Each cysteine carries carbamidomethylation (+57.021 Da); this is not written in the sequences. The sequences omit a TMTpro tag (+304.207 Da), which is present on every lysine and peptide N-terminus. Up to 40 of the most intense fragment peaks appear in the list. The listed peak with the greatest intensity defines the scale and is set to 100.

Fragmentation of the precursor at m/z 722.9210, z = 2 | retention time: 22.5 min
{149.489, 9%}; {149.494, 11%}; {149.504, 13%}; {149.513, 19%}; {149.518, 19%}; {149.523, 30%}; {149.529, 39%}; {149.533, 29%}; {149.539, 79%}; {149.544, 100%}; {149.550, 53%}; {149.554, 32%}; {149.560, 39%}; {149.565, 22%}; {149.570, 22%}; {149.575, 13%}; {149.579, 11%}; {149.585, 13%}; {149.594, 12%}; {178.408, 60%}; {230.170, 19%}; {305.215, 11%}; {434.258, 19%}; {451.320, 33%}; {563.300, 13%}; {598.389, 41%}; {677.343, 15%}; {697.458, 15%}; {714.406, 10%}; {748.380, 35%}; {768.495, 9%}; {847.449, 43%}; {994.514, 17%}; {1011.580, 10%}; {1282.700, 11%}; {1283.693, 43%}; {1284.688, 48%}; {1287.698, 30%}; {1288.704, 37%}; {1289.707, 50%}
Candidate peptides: {"EENAVFK": "very strong, 99%"}
Molecular formula: C53[13C]14H107N11[15N]4O19
Theoretical neutral mass: 1443.8219 Da
Precursor mass error: +3.9 ppm
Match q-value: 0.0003
Source protein: DNA endonuclease RBBP8 (RBBP8, Q99708)
Protein's organism: Homo sapiens
Order not shown by the fragments: none
Peaks accounted for: y(1) +K at 451.320; y(2) +F at 598.389; y(3) +V at 697.458; y(4) +A at 768.495; y(6) +EN at 1011.580; b(1) +E at 434.258; b(2) +E at 563.300; b(3) +N at 677.343; b(4) +A at 748.380; b(5) +V at 847.449; b(6) +F at 994.514; prec-NH3²⁺ at 714.406; whole tag at 305.215

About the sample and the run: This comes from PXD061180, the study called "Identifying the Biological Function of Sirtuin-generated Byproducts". The analysed material came from Homo sapiens. Sample details: strain: HCT116; material: cell lysate; extract: soluble fraction after 48-58 °C heat gradient; multiplexed treatments: water control, O-acetyl-ADP-ribose, ADP-ribose, nicotinamide, NAD, AMP (1 mM each). Protein digestion was performed with trypsin. Acquisition: HCD on Orbitrap Fusion Lumos.